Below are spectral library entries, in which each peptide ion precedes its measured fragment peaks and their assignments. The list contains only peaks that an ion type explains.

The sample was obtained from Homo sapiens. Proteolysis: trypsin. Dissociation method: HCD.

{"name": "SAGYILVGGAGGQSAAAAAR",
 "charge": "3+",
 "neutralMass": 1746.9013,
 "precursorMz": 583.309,
 "msms": {"115.051": [4, "internal GG"], "129.066": [3, "internal AG"], "131.082": [18, "a(2)"], "136.076": [18, "imm(Y)"], "141.066": [5, "b(2)-H2O"], "143.082": [4, "internal AA"], "159.077": [19, "b(2)"], "175.119": [13, "y(1)"], "185.165": [9, "internal LV-CO"], "186.088": [13, "internal GQ"], "193.098": [10, "internal GY-CO"], "198.088": [6, "b(3)-H2O"], "199.181": [4, "internal IL-CO"], "213.160": [4, "internal LV"], "214.119": [9, "internal VGG"], "216.099": [17, "b(3)"], "221.092": [4, "internal GY"], "227.176": [7, "internal IL"], "229.130": [4, "y(2)-NH3"], "243.109": [16, "internal GGQ"], "246.157": [10, "y(2)"], "249.160": [3, "internal YI-CO"], "277.156": [3, "internal YI"], "285.156": [5, "internal VGGA"], "292.130": [4, "internal AGY"], "300.168": [4, "y(3)-NH3"], "314.147": [3, "internal AGGQ"], "317.194": [22, "y(3)"], "334.177": [13, "internal GYI"], "351.167": [30, "a(4)"], "361.151": [14, "b(4)-H2O"], "364.196": [7, "y(8)-H2O++"], "371.205": [4, "y(4)-NH3"], "379.162": [29, "b(4)"], "388.231": [44, "y(4)"], "405.211": [4, "internal AGYI"], "421.218": [5, "y(10)-H2O++"], "421.713": [3, "y(10)-NH3++"], "459.268": [88, "y(5)"], "464.252": [12, "a(5)"], "474.235": [20, "b(5)-H2O"], "492.247": [22, "b(5)"], "513.759": [9, "y(13)-H2O++"], "522.765": [8, "y(13)++"], "530.306": [54, "y(6)"], "563.297": [5, "y(14)-H2O++"], "572.294": [6, "y(14)++"], "577.339": [5, "a(6)"], "587.321": [15, "b(6)-H2O"], "599.329": [4, "y(7)-H2O"], "605.331": [15, "b(6)"], "617.338": [100, "y(7)"], "676.402": [4, "a(7)"], "686.389": [5, "b(7)-H2O"], "704.398": [9, "b(7)"], "728.376": [6, "y(8)-NH3"], "745.398": [15, "y(8)"], "784.414": [3, "y(9)-H2O"], "785.394": [5, "y(9)-NH3"], "802.419": [18, "y(9)"], "818.446": [4, "b(9)"], "841.429": [4, "y(10)-H2O"], "842.419": [6, "y(10)-NH3"], "859.440": [35, "y(10)"], "930.478": [5, "y(11)"], "987.500": [6, "y(12)"], "1026.509": [4, "y(13)-H2O"], "1044.520": [26, "y(13)"], "1143.589": [5, "y(14)"]}}
Probability correct: 99%

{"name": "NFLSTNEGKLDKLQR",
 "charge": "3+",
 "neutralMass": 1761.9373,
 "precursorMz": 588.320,
 "msms": {"101.071": [17, "imm(Q)"], "102.055": [13, "imm(E)"], "120.081": [100, "imm(F)"], "158.092": [11, "y(1)-NH3"], "175.119": [93, "y(1)"], "234.123": [67, "a(2)"], "262.117": [17, "b(2)"], "303.176": [5, "y(2)"], "358.173": [5, "b(3)-NH3"], "375.202": [10, "b(3)"], "479.295": [10, "y(8)++"], "544.358": [25, "y(4)"], "600.833": [11, "y(10)++"], "659.387": [21, "y(5)"], "685.873": [5, "y(12)-H2O++"], "686.365": [5, "y(12)-NH3++"], "694.877": [39, "y(12)++"], "751.415": [5, "y(13)++"], "772.469": [28, "y(6)"], "900.557": [5, "y(7)"], "957.585": [29, "y(8)"], "1086.608": [10, "y(9)"]}}
Probability correct: 99%